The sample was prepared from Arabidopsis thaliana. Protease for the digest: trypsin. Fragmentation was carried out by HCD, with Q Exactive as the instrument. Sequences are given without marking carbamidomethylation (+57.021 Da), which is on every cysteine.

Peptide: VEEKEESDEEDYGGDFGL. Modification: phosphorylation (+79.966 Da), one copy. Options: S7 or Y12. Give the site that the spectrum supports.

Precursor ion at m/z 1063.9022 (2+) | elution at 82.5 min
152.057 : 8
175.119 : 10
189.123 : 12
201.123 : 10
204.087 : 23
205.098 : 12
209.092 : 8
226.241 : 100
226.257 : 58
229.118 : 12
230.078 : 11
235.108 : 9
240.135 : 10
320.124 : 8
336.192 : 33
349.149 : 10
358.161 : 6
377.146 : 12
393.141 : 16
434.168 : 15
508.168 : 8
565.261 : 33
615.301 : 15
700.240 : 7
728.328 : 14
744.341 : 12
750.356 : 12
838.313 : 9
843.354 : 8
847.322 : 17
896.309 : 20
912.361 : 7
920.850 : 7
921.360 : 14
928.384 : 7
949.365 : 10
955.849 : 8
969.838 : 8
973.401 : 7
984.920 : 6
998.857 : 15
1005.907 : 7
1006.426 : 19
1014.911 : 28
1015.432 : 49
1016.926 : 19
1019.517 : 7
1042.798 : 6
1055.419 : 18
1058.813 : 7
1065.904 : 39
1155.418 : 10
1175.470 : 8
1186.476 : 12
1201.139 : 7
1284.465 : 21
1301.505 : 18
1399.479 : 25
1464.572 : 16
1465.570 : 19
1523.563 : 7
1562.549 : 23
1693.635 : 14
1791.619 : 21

The modified residue is S7: VEEKEES[+79.9663]DEEDYGGDFGL. Supporting ion data: y7 at 728.328, b10 at 1284.465 and b11 at 1399.479. Fit: S7, not Y12.

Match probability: 0.99
Fragment assignments: 565.261 = y6; 336.192 = y3; 1014.911 = precursor-H3PO4(2+); 1399.479 = b11; 1562.549 = b12; 1791.619 = b15; 1284.465 = b10; 896.309 = b15(2+); 1465.570 = b12-H3PO4 M+1; 1301.505 = b11-H3PO4; 847.322 = b15-H3PO4(2+); 393.141 = int DYGG; 1464.572 = b12-H3PO4; 615.301 = b5; 1693.635 = b15-H3PO4; 921.360 = b16-H3PO4(2+) M+1; 728.328 = y7; 1186.476 = b10-H3PO4; 205.098 = int FG; 744.341 = b6; 229.118 = b2; 189.123 = y2; 377.146 = int GGDF; 230.078 = int GGD; 201.123 = a2; 1155.418 = b9; 949.365 = b17-H3PO4(2+); 843.354 = y8; 969.838 = b16(2+); 320.124 = int GDF; 700.240 = b11(2+); 920.850 = b16-H3PO4(2+); 928.384 = b8-H3PO4; 358.161 = b3